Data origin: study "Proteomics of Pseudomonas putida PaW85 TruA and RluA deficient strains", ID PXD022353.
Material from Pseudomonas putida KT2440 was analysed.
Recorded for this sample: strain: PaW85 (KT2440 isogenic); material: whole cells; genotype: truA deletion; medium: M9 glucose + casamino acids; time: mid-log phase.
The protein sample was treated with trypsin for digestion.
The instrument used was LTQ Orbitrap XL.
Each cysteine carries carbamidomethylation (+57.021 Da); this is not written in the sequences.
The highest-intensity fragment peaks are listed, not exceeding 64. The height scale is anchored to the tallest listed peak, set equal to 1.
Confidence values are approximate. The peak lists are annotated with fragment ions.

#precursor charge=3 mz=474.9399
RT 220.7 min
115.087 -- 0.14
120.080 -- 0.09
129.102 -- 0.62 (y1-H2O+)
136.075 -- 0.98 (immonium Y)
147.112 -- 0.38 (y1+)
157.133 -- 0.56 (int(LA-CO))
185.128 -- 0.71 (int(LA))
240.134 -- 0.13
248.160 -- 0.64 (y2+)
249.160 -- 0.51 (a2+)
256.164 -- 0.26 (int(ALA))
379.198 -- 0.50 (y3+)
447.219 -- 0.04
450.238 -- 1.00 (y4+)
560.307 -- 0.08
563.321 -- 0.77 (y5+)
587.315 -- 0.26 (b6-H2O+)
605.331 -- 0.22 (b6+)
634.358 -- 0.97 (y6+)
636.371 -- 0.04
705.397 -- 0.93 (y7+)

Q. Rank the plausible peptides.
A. LYGSLALAALAMTK, confident, 99%